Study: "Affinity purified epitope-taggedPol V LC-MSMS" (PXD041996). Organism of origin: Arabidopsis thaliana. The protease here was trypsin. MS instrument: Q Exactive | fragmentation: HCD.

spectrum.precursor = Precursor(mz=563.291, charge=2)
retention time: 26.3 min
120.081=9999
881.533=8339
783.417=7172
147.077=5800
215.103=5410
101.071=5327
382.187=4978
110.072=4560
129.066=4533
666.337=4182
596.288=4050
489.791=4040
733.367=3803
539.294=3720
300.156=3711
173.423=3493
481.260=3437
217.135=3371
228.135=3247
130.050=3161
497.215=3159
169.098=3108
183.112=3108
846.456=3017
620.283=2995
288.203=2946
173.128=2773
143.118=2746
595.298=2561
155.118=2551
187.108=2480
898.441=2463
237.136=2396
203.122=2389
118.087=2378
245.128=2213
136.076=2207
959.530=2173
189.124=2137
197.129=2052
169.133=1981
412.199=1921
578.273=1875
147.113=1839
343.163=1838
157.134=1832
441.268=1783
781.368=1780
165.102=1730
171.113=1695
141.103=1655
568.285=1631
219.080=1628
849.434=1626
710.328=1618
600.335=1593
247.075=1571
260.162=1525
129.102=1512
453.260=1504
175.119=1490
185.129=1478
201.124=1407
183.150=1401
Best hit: GAVDPFHVNAV (prob. 0.99)
Modified residues: none; Theoretical neutral mass: 1124.5615 Da; Explained intensity: 36%; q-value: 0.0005; Protein match: Probable fructokinase-1 (At2g31390, Q9SID0); Organism: Arabidopsis thaliana; Precursor neutral mass: 1124.567 Da; Termini: one end was not made by the enzyme
Annotated peaks: 101.07 -> a2; 110.07 -> H immonium; 118.09 -> y1; 120.08 -> F immonium; 129.07 -> b2; 171.11 -> y2-H2O; 189.12 -> y2; 228.14 -> b3; 343.16 -> b4; 382.19 -> internal PFH; 481.26 -> internal PFHV; 497.22 -> internal DPFH; 539.29 -> y5; 595.30 -> internal PFHVN; 666.34 -> internal PFHVNA; 783.42 -> y7; 898.44 -> y8